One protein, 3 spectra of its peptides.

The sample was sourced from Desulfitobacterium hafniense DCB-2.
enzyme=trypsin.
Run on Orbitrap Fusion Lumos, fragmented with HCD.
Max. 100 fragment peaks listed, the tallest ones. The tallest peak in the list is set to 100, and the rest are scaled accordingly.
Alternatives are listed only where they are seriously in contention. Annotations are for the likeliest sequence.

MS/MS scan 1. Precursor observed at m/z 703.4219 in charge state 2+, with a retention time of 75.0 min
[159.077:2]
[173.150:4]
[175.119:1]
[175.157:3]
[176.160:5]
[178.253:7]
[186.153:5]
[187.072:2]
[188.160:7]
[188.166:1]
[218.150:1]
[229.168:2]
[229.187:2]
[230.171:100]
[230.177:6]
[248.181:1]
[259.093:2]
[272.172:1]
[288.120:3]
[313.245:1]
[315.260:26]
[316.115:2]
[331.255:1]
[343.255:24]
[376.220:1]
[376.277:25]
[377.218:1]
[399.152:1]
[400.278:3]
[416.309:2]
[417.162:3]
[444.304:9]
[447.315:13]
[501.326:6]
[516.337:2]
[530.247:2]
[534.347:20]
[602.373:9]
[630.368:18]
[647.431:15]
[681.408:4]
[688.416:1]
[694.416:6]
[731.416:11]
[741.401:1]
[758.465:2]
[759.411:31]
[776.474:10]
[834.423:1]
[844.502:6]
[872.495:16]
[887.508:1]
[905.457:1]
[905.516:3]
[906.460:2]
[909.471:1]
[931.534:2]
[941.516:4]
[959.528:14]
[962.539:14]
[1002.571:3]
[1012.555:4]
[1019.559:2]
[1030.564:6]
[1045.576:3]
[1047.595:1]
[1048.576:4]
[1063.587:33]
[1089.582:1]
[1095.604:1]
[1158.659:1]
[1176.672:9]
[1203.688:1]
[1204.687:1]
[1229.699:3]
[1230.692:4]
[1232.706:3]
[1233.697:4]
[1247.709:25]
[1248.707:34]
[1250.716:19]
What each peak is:
mz,ion
376.277,y1 +K(tmt)
447.315,y2 +A
534.347,y3 +S
647.431,y4 +L
776.474,y5 +E
905.516,y6 +E
962.539,y7 +G
1063.587,y8 +T
343.255,b1 +(tmt)-I
444.304,b2 +T
501.326,b3 +G
630.368,b4 +E
759.411,b5 +E
872.495,b6 +L
959.528,b7 +S
1030.564,b8 +A
516.337,y3-H2O
758.465,y5-H2O
887.508,y6-H2O
1045.576,y8-H2O
741.401,b5-H2O
941.516,b7-H2O
1012.555,b8-H2O
315.260,a1
416.309,a2
602.373,a4
731.416,a5
844.502,a6
931.534,a7
1002.571,a8
694.416,p-H2O++
159.077,TG internal
187.072,GE internal
259.093,EE internal
288.120,TGE internal
316.115,GEE internal
417.162,TGEE internal
230.171,whole tag
Match: (tmt)-ITGEELSAK(tmt), probability 0.99

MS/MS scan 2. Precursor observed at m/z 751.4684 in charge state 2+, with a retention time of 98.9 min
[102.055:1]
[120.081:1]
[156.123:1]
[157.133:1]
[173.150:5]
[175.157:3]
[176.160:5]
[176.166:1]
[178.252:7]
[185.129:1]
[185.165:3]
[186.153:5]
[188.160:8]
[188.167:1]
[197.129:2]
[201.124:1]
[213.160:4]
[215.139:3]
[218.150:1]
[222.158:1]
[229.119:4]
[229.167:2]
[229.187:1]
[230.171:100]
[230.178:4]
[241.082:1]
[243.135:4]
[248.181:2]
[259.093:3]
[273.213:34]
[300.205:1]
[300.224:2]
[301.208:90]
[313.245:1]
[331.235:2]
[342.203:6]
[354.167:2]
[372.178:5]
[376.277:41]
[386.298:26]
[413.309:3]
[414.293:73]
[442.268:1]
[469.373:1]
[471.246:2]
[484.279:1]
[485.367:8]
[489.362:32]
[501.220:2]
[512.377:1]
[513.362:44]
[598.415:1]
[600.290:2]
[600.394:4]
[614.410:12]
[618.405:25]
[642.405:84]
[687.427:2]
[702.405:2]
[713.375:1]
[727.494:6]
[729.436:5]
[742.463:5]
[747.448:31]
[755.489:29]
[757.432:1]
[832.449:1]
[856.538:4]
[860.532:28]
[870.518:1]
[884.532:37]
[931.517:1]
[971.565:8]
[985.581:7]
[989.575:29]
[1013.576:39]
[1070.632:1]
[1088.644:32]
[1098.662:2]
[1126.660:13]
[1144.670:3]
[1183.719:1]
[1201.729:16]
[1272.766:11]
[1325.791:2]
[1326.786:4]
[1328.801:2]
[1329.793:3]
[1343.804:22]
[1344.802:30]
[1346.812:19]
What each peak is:
mz,ion
376.277,y1 +K(tmt)
489.362,y2 +L
618.405,y3 +E
747.448,y4 +E
860.532,y5 +I
989.575,y6 +E
1088.644,y7 +V
1201.729,y8 +I
301.208,b1 +(tmt)-A
414.293,b2 +I
513.362,b3 +V
642.405,b4 +E
755.489,b5 +I
884.532,b6 +E
1013.576,b7 +E
1126.660,b8 +L
600.394,y3-H2O
729.436,y4-H2O
971.565,y6-H2O
1070.632,y7-H2O
1183.719,y8-H2O
273.213,a1
386.298,a2
485.367,a3
614.410,a4
727.494,a5
856.538,a6
985.581,a7
1098.662,a8
742.463,p-H2O++
185.165,IV-CO internal
201.124,VE-CO internal
213.160,IV internal
215.139,EI-CO internal
229.119,VE internal
241.082,EE-H2O internal
243.135,EI internal
259.093,EE internal
342.203,IVE internal
354.167,EIE-H2O internal
372.178,EIE internal
471.246,VEIE internal
501.220,EIEE internal
102.055,imm(E)
230.171,whole tag
Match: (tmt)-AIVEIEELK(tmt), probability 0.99

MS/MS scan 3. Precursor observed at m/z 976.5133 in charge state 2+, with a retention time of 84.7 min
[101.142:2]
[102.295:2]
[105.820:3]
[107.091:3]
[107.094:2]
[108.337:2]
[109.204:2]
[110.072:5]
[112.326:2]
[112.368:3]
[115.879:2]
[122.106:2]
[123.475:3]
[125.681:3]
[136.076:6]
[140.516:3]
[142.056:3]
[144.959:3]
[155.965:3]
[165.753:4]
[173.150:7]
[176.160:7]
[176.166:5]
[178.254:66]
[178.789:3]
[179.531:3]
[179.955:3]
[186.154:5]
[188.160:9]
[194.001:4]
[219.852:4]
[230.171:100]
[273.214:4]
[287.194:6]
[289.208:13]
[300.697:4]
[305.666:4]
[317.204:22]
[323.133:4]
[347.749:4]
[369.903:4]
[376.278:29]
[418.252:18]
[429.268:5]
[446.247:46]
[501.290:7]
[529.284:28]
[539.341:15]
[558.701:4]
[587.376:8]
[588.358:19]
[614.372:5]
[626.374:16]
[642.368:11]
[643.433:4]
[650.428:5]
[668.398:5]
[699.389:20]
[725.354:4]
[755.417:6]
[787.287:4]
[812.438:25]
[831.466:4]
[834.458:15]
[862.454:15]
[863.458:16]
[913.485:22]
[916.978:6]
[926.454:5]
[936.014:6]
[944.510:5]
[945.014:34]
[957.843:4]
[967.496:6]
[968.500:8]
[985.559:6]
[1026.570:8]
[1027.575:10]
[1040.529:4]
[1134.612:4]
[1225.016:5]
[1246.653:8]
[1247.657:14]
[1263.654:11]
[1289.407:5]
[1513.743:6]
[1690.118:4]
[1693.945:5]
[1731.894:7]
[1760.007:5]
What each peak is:
mz,ion
376.278,y1 +K(tmt)
539.341,y2 +Y
626.374,y3 +S
755.417,y4 +E
812.438,y5 +G
913.485,y6 +T
1026.570,y7 +L
1246.653,y9 +GY
317.204,b1 +(tmt)-S
446.247,b2 +E
926.454,b6
529.284,b3-CH4SO
642.368,b4-CH4SO
699.389,b5-CH4SO
862.454,b6-CH4SO
289.208,a1
418.252,a2
944.510,p-CH4SO++
136.076,imm(Y)
230.171,whole tag
863.458,b6-CH4SO 13C
1027.575,y7 13C
Match: (tmt)-SEM(ox)IGYLTGESYK(tmt), probability 0.99

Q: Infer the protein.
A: Metal-dependent carboxypeptidase (Dhaf_2889, B8FXJ3).

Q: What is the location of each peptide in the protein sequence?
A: AIVEIEELK (5-13), SEMIGYLTGESYK (46-58), ITGEELSAK (478-486).

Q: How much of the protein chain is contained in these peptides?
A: Together they cover 31 out of 502 residues (6%).